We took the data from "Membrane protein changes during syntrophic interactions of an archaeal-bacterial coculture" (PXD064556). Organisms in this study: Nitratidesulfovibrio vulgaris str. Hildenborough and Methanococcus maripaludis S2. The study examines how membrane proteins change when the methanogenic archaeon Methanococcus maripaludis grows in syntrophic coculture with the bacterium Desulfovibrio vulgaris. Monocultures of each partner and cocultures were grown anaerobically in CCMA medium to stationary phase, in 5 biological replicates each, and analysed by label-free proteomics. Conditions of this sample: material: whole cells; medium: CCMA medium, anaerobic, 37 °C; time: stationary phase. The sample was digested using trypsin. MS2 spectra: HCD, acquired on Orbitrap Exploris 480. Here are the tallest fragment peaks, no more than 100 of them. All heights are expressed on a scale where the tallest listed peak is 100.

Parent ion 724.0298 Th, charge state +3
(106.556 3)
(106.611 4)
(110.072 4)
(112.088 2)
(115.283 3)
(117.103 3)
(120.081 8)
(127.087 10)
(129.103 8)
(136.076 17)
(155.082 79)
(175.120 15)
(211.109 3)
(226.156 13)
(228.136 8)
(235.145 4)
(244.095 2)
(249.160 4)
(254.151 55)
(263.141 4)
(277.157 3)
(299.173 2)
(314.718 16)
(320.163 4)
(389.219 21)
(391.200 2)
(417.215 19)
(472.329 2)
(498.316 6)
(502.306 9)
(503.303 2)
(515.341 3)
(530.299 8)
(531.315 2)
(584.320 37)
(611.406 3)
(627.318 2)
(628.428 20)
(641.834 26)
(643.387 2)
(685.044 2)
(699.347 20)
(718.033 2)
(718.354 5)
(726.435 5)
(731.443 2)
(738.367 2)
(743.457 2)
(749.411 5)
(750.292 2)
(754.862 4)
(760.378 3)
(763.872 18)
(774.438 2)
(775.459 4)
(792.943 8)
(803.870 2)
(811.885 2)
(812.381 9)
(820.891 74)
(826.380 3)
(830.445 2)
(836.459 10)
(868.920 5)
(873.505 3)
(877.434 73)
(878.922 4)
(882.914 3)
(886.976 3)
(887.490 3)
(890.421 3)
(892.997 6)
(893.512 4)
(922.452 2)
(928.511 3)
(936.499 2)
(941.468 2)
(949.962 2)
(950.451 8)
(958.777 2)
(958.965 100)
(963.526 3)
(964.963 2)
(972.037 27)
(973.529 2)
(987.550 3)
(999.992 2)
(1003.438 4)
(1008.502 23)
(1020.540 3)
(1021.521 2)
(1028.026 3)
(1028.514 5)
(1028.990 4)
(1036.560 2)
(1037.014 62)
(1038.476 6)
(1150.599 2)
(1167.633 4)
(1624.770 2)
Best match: PGVYLNEDDYNFDIALRR (secure, 99%)
Mods: none | Chemical formula: C97H144N26O31 | Theoretical neutral mass: 2169.0491 Da | Error: +8.5 ppm | Cleavages seen: 13 of 17 | Protein: Small ribosomal subunit protein bS21 (rpsU, Q72B46) | Protein positions: 5-22 | Species: Nitratidesulfovibrio vulgaris | Precursor neutral mass: 2169.068 Da | Stretches of unproven order: Y10-F12, A15-R17
Labelled peaks:
958.965: y15(2+)
155.082: b2
820.891: y13(2+)
877.434: y14(2+)
1037.014: y17(2+)
254.151: b3
584.320: y9(2+)
641.834: y10(2+)
1008.502: y16(2+)
389.219: a4
699.347: y11(2+)
628.428: y5
417.215: b4
763.872: y12(2+)
136.076: immonium Y
314.718: y5(2+)
175.120: y1
226.156: a3
127.087: a2
502.306: a5
812.381: y13-NH3(2+)
530.299: b5
950.451: y15-NH3(2+)
120.081: immonium F
228.136: internal LN
498.316: y4-NH3
868.920: y14-NH3(2+)
718.354: p-NH3(3+)
726.435: y6-NH3
754.862: y12-H2O(2+)
1167.633: y9
249.160: internal YL-CO
320.163: internal GVY
235.145: internal VY-CO
263.141: internal VY
1003.438: b9
515.341: y4
987.550: y8-NH3
873.505: y7-NH3
277.157: internal YL
611.406: y5-NH3
244.095: internal NE
112.088: immonium R-NH3
1150.599: y9-NH3
999.992: y16-NH3(2+)
627.318: b6-NH3
391.200: internal YLN
743.457: y6
949.962: y15-H2O(2+)
811.885: y13-H2O(2+)